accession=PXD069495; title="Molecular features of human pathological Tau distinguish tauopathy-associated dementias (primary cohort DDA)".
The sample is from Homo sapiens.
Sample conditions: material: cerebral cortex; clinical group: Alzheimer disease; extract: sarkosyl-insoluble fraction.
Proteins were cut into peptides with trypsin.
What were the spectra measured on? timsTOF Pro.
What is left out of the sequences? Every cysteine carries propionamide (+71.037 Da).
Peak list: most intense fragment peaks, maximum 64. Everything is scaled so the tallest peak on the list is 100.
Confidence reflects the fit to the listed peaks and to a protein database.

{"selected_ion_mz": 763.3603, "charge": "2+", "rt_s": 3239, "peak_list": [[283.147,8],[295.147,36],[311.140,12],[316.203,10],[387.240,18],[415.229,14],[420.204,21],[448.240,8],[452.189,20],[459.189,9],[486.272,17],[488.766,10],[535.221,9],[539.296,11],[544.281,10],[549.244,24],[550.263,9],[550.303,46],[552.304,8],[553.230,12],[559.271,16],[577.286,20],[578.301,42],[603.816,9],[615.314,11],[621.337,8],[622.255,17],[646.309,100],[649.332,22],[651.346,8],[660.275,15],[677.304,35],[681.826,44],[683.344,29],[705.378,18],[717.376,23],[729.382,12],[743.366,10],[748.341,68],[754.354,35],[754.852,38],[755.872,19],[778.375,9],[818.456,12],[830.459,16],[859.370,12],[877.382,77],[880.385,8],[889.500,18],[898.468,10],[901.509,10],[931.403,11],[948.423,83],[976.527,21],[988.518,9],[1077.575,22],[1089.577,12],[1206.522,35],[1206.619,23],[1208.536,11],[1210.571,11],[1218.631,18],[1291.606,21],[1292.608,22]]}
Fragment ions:
420.20,y3
549.24,y4
677.30,y5
748.34,y6
877.38,y7
948.42,y8
1291.61,y11
646.31,y11^2+
681.83,y12^2+
578.30,b5
649.33,b6
778.38,b7
660.28,y5-NH3
859.37,y7-H2O
931.40,y8-NH3
550.30,a5
621.34,a6
754.35,precursor-H2O^2+
754.85,precursor-NH3^2+
1292.61,y11 13C
Peptide call: YALT[Dehydrated]FAEAQEACR
Confidence: 0.85
Modified residues: dehydration on T4 | Chemical formula: C67H100N18O21S | Backbone bonds with an ion: 8 of 12 | Organism: Homo sapiens